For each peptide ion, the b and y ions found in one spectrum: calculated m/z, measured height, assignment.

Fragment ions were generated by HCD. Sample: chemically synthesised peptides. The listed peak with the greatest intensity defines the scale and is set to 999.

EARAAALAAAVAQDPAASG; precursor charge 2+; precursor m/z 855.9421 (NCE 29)
[
m/z 1309.686, abundance 999, ion b14
m/z 995.563, abundance 719, ion b11
m/z 402.198, abundance 659, ion y5
m/z 896.495, abundance 410, ion b10
m/z 1194.659, abundance 410, ion b13
m/z 1066.600, abundance 340, ion b12
m/z 825.458, abundance 240, ion b9
m/z 448.751, abundance 200, ion b10++
m/z 498.285, abundance 190, ion b11++
m/z 754.421, abundance 160, ion b8
m/z 517.225, abundance 140, ion y6
m/z 683.383, abundance 130, ion b7
m/z 716.321, abundance 120, ion y8
m/z 413.233, abundance 90, ion b9++
m/z 655.347, abundance 90, ion b14++
m/z 533.804, abundance 60, ion b12++
m/z 739.392, abundance 60, ion b16++
m/z 703.873, abundance 50, ion b15++
m/z 815.389, abundance 50, ion y9
m/z 570.299, abundance 40, ion b6
m/z 645.284, abundance 40, ion y7
m/z 818.426, abundance 40, ion b18++
m/z 499.262, abundance 30, ion b5
m/z 774.910, abundance 30, ion b17++
m/z 163.071, abundance 20, ion y2
m/z 234.108, abundance 20, ion y3
m/z 886.427, abundance 20, ion y10
m/z 1477.776, abundance 20, ion b16
]

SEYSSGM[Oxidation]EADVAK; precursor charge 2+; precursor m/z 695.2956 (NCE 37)
[
m/z 217.082, abundance 999, ion b2
m/z 218.150, abundance 270, ion y2
m/z 923.414, abundance 250, ion y9
m/z 1010.446, abundance 250, ion y10
m/z 632.325, abundance 220, ion y6
m/z 317.218, abundance 210, ion y3
m/z 503.282, abundance 200, ion y5
m/z 836.382, abundance 180, ion y8
m/z 147.113, abundance 170, ion y1
m/z 432.245, abundance 170, ion y4
m/z 380.145, abundance 100, ion b3
m/z 779.360, abundance 50, ion y7
m/z 1173.509, abundance 50, ion y11
m/z 390.184, abundance 30, ion y7++
]

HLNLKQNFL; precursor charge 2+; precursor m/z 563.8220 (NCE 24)
[
m/z 498.275, abundance 999, ion b8++
m/z 251.150, abundance 888, ion b2
m/z 876.494, abundance 888, ion y7
m/z 478.277, abundance 444, ion b4
m/z 989.578, abundance 333, ion y8
m/z 279.170, abundance 222, ion y2
m/z 424.741, abundance 222, ion b7++
m/z 606.372, abundance 222, ion b5
m/z 649.367, abundance 111, ion y5
m/z 734.431, abundance 111, ion b6
m/z 762.451, abundance 111, ion y6
m/z 848.474, abundance 111, ion b7
]

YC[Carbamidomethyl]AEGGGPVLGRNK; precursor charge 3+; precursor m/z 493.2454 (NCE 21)
[
m/z 577.817, abundance 999, ion y12++
m/z 324.101, abundance 210, ion b2
m/z 657.833, abundance 210, ion y13++
m/z 542.299, abundance 158, ion y11++
m/z 477.778, abundance 123, ion y10++
m/z 474.278, abundance 53, ion y4
m/z 395.138, abundance 35, ion b3
m/z 587.362, abundance 35, ion y5
]

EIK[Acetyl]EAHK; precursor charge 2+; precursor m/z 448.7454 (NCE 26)
[
m/z 654.357, abundance 999, ion y5
m/z 484.251, abundance 589, ion y4
m/z 147.113, abundance 519, ion y1
m/z 327.682, abundance 500, ion y5++
m/z 355.209, abundance 310, ion y3
m/z 284.172, abundance 130, ion y2
m/z 243.134, abundance 80, ion b2
]

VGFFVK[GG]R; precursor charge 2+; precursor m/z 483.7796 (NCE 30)
[
m/z 663.394, abundance 999, ion y4
m/z 867.484, abundance 879, ion y6
m/z 516.325, abundance 719, ion y3
m/z 810.462, abundance 360, ion y5
m/z 417.257, abundance 310, ion y2
m/z 405.735, abundance 200, ion y5++
m/z 157.097, abundance 160, ion b2
m/z 304.166, abundance 160, ion b3
m/z 175.119, abundance 150, ion y1
m/z 332.200, abundance 100, ion y4++
m/z 434.245, abundance 50, ion y6++
m/z 451.234, abundance 30, ion b4
]

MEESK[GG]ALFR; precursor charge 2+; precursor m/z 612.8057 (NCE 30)
[
m/z 964.521, abundance 999, ion y7
m/z 835.478, abundance 539, ion y6
m/z 506.309, abundance 490, ion y4
m/z 175.119, abundance 420, ion y1
m/z 261.090, abundance 380, ion b2
m/z 1093.564, abundance 290, ion y8
m/z 322.187, abundance 280, ion y2
m/z 748.446, abundance 220, ion y5
m/z 547.285, abundance 210, ion y8++
m/z 390.133, abundance 190, ion b3
m/z 435.271, abundance 160, ion y3
m/z 1050.492, abundance 90, ion b8
m/z 482.764, abundance 60, ion y7++
]

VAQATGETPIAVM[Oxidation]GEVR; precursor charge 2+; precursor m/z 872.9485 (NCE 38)
[
m/z 299.171, abundance 999, ion b3
m/z 987.529, abundance 680, ion y9
m/z 274.187, abundance 638, ion y2
m/z 171.113, abundance 553, ion b2
m/z 175.119, abundance 425, ion y1
m/z 460.251, abundance 298, ion y4
m/z 777.392, abundance 298, ion y7
m/z 370.208, abundance 255, ion b4
m/z 607.287, abundance 255, ion y5
m/z 1088.577, abundance 255, ion y10
m/z 1274.641, abundance 213, ion y12
m/z 706.355, abundance 149, ion y6
m/z 1375.689, abundance 106, ion y13
m/z 494.268, abundance 85, ion y9++
m/z 471.256, abundance 64, ion b5
m/z 528.278, abundance 64, ion b6
m/z 1217.620, abundance 64, ion y11
m/z 1446.726, abundance 64, ion y14
m/z 890.476, abundance 42, ion y8
m/z 657.320, abundance 21, ion b7
]

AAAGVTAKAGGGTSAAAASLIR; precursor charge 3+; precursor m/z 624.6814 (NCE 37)
[
m/z 701.430, abundance 999, ion y7
m/z 630.393, abundance 899, ion y6
m/z 559.356, abundance 719, ion y5
m/z 1202.649, abundance 649, ion y14
m/z 143.081, abundance 639, ion b2
m/z 1131.612, abundance 569, ion y13
m/z 488.319, abundance 410, ion y4
m/z 772.468, abundance 410, ion y8
m/z 859.500, abundance 340, ion y9
m/z 175.119, abundance 320, ion y1
m/z 271.140, abundance 320, ion b4
m/z 665.875, abundance 240, ion y15++
m/z 214.119, abundance 190, ion b3
m/z 370.208, abundance 160, ion b5
m/z 1074.590, abundance 150, ion y12
m/z 288.203, abundance 100, ion y2
m/z 1017.569, abundance 100, ion y11
m/z 1330.744, abundance 100, ion y15
m/z 401.287, abundance 90, ion y3
m/z 751.918, abundance 90, ion y17++
m/z 960.547, abundance 70, ion y10
m/z 471.256, abundance 50, ion b6
m/z 829.963, abundance 50, ion y19++
m/z 865.481, abundance 50, ion y20++
m/z 912.490, abundance 40, ion b12
m/z 550.788, abundance 30, ion b14++
m/z 586.307, abundance 30, ion b15++
m/z 670.388, abundance 30, ion b8
m/z 855.468, abundance 30, ion b11
m/z 1100.569, abundance 30, ion b14
m/z 507.272, abundance 20, ion b13++
m/z 741.425, abundance 20, ion b9
m/z 901.000, abundance 20, ion y21++
m/z 1401.781, abundance 20, ion y16
]

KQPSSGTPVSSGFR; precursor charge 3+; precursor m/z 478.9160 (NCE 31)
[
m/z 553.273, abundance 999, ion y5
m/z 375.201, abundance 330, ion y7++
m/z 749.394, abundance 320, ion y7
m/z 652.341, abundance 270, ion y6
m/z 686.347, abundance 270, ion b7
m/z 466.241, abundance 160, ion y4
m/z 585.299, abundance 90, ion b6
m/z 379.209, abundance 80, ion y3
m/z 175.119, abundance 40, ion y1
m/z 257.161, abundance 40, ion b2
m/z 392.203, abundance 40, ion b8++
m/z 343.677, abundance 30, ion b7++
m/z 441.246, abundance 10, ion b4
m/z 528.278, abundance 10, ion b5
m/z 882.468, abundance 10, ion b9
]

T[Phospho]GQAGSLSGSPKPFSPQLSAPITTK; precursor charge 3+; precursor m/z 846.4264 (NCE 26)
[
m/z 1086.089, abundance 999, ion y22++
m/z 1050.570, abundance 889, ion y21++
m/z 922.002, abundance 819, ion y18++
m/z 978.544, abundance 440, ion y19++
m/z 367.101, abundance 420, ion b3
m/z 878.486, abundance 400, ion y17++
m/z 528.308, abundance 340, ion y10++
m/z 1022.060, abundance 320, ion y20++
m/z 806.459, abundance 310, ion y15++
m/z 1055.609, abundance 240, ion y10
m/z 1386.763, abundance 230, ion y13
m/z 717.414, abundance 220, ion y7
m/z 559.345, abundance 210, ion y5
m/z 693.885, abundance 210, ion y13++
m/z 1178.629, abundance 140, ion y24++
m/z 830.498, abundance 100, ion y8
m/z 1142.642, abundance 90, ion y11
m/z 349.208, abundance 80, ion y3
m/z 849.975, abundance 80, ion y16++
m/z 495.160, abundance 70, ion b5
m/z 147.113, abundance 50, ion y1
m/z 248.160, abundance 50, ion y2
m/z 438.138, abundance 50, ion b4
m/z 571.824, abundance 50, ion y11++
]